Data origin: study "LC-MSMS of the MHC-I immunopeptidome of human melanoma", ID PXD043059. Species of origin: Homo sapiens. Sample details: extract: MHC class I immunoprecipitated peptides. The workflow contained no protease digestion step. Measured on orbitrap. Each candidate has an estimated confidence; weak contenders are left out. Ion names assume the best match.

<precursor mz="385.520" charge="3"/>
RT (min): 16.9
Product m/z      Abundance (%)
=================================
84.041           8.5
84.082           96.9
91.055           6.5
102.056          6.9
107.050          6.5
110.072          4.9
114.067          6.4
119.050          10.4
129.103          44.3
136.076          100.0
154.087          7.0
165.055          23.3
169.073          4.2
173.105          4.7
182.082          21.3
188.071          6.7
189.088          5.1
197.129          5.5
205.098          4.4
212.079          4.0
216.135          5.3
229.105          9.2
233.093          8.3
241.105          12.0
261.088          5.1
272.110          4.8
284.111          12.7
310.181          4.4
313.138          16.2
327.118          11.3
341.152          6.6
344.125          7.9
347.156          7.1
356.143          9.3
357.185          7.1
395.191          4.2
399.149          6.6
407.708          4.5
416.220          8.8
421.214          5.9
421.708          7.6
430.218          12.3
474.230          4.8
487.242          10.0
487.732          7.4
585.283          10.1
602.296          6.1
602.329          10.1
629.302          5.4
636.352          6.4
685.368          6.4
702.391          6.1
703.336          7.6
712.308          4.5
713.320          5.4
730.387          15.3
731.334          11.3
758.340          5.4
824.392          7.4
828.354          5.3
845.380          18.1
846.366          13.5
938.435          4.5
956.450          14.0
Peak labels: 182.08 y1 | 216.14 b2 | 602.33 b5 | 730.39 b6 | 430.22 b7²⁺ | 487.24 b8²⁺ | 357.19 b6-NH3²⁺ | 421.21 b7-H2O²⁺ | 421.71 b7-NH3²⁺ | 956.45 b8-NH3 | 702.39 a6 | 474.23 internal SETR | 84.08 immonium K-NH3 | 102.06 immonium E | 136.08 immonium Y
Putative peptide: KSETRQENY
Estimated confidence: secure
PTMs: none; Molecular formula: C47H75N15O19; Backbone bonds with an ion: 5 of 8; Organism: Homo sapiens; Neutral mass: 1153.538 Da; Residues the ladder does not order: K1-S2, E3-R5